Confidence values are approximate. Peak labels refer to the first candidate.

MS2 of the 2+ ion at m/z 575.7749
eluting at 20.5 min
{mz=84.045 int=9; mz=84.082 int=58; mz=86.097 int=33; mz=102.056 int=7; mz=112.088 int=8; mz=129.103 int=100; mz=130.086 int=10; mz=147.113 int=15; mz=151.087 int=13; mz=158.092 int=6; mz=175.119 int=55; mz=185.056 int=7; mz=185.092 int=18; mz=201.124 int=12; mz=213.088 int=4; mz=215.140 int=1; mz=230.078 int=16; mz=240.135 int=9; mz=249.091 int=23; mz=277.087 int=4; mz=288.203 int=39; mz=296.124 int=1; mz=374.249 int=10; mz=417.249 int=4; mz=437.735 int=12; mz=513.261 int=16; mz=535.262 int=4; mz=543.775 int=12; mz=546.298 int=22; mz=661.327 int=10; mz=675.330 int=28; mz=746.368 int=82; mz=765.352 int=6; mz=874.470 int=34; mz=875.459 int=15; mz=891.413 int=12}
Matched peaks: {"y1": 175.119, "y2": 288.203, "y3": 417.249, "y4": 546.298, "y5": 675.330, "y6": 746.368, "y7": 874.470, "y7^2": 437.735, "b2": 277.087, "y1-NH3": 158.092, "b2-CH4SO": 213.088, "a2": 249.091, "prec-CH4SO^2": 543.775, "imm E-H2O": 84.045, "imm K-NH3": 84.082, "imm L/I": 86.097, "imm E": 102.056, "imm R-NH3": 112.088}
Likeliest peptide: M[+15.9949]EKAEEELR, probability 0.99
Mods: oxidation on M1
Formula: C46H79N13O19S
Monoisotopic mass: 1149.5336 Da
Matched intensity: 61%
Backbone bonds with an ion: 7 of 8
Observed mass: 1149.535 Da

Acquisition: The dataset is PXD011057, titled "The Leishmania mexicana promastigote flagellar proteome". The sample under study is from Leishmania mexicana MHOM/GT/2001/U1103. Recorded for this sample: run type: fraction series; time: promastigote stage; material: deflagellated cell bodies; extract: detergent-soluble (1% octylglucoside supernatant); fraction: gel slice 3. Proteolysis was carried out with trypsin. Instrument used: Q Exactive.